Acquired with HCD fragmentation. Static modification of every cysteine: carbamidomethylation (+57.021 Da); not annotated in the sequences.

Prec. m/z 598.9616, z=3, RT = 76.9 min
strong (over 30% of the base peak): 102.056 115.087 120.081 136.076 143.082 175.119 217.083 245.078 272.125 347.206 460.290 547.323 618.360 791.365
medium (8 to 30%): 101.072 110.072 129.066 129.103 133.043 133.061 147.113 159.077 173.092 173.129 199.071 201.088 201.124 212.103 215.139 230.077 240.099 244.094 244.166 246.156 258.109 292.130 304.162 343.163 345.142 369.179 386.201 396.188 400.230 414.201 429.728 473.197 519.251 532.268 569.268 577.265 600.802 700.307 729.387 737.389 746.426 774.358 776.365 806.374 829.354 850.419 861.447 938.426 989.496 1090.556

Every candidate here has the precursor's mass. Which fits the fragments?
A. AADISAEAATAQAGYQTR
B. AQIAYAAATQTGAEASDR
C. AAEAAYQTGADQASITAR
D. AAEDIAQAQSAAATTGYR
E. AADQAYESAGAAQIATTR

Option C. Match counts for b and y ions: 3 for A, 6 for B, 16 for C, 3 for D and 3 for E.

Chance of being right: 0.99
Peak annotations:
imm(Q): 101.07
imm(E): 102.06
a2: 115.09
int GA: 129.07
imm(Y): 136.08
b2: 143.08
int TG: 159.08
int TA: 173.09
int SI-CO: 173.13
y1: 175.12
int AE: 201.09
int SI: 201.12
int IT: 215.14
int DQ: 244.09
y2: 246.16
b3: 272.13
int YQ: 292.13
b4: 343.16
int TGAD: 345.14
y3: 347.21
b5-H2O: 396.19
b5: 414.20
y4: 460.29
y5: 547.32
b6: 577.27
y12-H2O²⁺: 600.80
y6: 618.36
y7-NH3: 729.39
y7: 746.43
b8: 806.37
y8: 861.45
y10: 989.50
y11: 1090.56